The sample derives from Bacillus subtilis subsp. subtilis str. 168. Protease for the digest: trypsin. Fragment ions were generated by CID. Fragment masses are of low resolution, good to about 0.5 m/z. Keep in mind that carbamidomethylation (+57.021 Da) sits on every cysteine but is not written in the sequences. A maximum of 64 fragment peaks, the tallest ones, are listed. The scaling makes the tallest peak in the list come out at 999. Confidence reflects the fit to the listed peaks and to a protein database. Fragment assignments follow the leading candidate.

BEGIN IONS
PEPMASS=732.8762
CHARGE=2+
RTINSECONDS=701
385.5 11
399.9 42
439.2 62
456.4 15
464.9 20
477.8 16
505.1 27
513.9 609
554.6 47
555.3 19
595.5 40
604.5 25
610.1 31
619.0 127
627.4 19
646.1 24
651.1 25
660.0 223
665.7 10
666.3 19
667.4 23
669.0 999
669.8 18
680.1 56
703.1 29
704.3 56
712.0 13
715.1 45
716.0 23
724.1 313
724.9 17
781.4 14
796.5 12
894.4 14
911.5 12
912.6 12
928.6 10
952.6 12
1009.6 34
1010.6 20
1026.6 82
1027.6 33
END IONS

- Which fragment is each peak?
  439.2 y3; 513.9 b8++; 619.0 y9++; 660.0 b10++; 667.4 y5; 724.1 precursor-H2O++; 1009.6 b8-NH3; 1010.6 b8-NH3 13C; 1026.6 b8; 1027.6 b8 13C

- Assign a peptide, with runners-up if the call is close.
  1) VERQRELDYEK (almost certain, 99%)